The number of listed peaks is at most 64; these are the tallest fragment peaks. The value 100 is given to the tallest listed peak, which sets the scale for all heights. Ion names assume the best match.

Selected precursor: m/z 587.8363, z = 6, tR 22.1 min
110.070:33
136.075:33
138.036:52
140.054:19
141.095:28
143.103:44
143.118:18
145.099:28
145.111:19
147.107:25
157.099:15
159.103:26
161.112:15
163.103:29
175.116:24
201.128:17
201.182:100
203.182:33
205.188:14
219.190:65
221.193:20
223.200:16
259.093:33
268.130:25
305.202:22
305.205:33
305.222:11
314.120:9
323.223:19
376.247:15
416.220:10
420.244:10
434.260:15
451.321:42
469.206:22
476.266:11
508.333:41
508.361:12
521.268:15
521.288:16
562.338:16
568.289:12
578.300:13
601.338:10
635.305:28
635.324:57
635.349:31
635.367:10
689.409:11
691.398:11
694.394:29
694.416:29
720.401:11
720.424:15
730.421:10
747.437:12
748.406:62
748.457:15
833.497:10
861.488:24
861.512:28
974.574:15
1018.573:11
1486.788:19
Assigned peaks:
ion	m/z
y1	451.321
y2	508.333
y4	694.394
b2	521.288
b3	578.300
b4	635.324
b5	748.406
b6	861.488
b7	974.574
a6	833.497
Best candidate: [iTRAQ8plex]-TDGGILLPSTAQTK[iTRAQ8plex]PQGGEVVAVGEGK[iTRAQ8plex]
ID confidence: 90%
Competing matches: -
Modified residues: an iTRAQ 8-plex tag on the N-terminus, an iTRAQ 8-plex tag on K14 and an iTRAQ 8-plex tag on K27
Calculated monoisotopic mass: 3520.9869 Da
Matched intensity: 20%
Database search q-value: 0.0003
Neutral mass: 3520.974 Da
Residues the ladder does not order: T1-D2, P8-V23, G24-E25

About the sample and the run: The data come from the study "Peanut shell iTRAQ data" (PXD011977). Organism of origin: Arachis hypogaea. The sample: run type: fraction series; material: shell; extract: high-pH reversed-phase peptide fraction; itraq channels: mixed treatment conditions. Enzyme used for proteolysis: trypsin. The mass spectrometer used for acquisition was TripleTOF 5600.